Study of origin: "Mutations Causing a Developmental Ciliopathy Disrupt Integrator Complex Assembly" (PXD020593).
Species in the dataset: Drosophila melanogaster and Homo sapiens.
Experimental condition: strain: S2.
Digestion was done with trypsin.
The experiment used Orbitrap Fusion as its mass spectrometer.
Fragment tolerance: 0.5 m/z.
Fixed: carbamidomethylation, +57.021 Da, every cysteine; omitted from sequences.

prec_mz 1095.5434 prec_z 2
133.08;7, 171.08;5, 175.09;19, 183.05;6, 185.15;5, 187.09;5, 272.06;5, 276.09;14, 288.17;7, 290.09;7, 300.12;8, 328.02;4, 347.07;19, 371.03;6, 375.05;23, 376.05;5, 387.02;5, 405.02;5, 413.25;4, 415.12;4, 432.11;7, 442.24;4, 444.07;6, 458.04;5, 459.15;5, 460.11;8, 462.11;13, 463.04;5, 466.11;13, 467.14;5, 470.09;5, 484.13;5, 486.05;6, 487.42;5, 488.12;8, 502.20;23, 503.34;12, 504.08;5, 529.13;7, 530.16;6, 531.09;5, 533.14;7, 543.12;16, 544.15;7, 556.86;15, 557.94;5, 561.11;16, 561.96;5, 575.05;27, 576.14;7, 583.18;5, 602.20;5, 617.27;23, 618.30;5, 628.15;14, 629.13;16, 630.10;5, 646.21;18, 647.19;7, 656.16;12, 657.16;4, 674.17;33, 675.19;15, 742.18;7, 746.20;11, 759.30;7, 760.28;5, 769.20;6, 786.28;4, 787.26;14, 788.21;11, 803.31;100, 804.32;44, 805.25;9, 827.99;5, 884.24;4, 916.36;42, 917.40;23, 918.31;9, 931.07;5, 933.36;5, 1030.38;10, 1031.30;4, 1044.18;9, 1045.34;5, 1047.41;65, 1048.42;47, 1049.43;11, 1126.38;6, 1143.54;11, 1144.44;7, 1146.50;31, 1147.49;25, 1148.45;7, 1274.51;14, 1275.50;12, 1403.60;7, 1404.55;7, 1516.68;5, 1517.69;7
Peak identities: [(171.08, "b(2)"), (175.09, "y(1)"), (272.06, "a(3)"), (288.17, "y(2)"), (300.12, "b(3)"), (432.11, "a(4)"), (460.11, "b(4)"), (484.13, "y(4)-H2O"), (502.20, "y(4)"), (575.05, "b(5)"), (576.14, "b(5) 13C"), (617.27, "y(5)"), (618.30, "y(5) 13C"), (646.21, "a(6)"), (656.16, "b(6)-H2O"), (674.17, "b(6)"), (675.19, "b(6) 13C"), (746.20, "y(6)"), (759.30, "a(7)"), (769.20, "b(7)-H2O"), (786.28, "y(7)-NH3"), (787.26, "b(7)"), (803.31, "y(7)"), (804.32, "y(7) 13C"), (916.36, "y(8)"), (917.40, "y(8) 13C"), (1047.41, "y(9)"), (1048.42, "y(9) 13C"), (1126.38, "b(10)-NH3"), (1143.54, "b(10)"), (1144.44, "b(10) 13C"), (1146.50, "y(10)"), (1147.49, "y(10) 13C"), (1274.51, "b(11) or y(11)"), (1403.60, "y(12)"), (1516.68, "y(13)")]
Candidate: LGECDVIEQVMIGEDTLLR (high)
PTMs: only the fixed ones
Elemental formula: C92H156N24O33S2
Theoretical neutral mass: 2189.0708 Da
Mass error: +0.7 ppm
Matched intensity: 59%
Backbone bonds with an ion: 15 of 18
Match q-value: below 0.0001
Protein: T-complex protein 1 subunit beta (CCT2, Q9W392)
Location: 343-361
Observed mass: 2189.072 Da
Residues whose order the peaks leave open: L1-G2, E8-Q9, T16-L17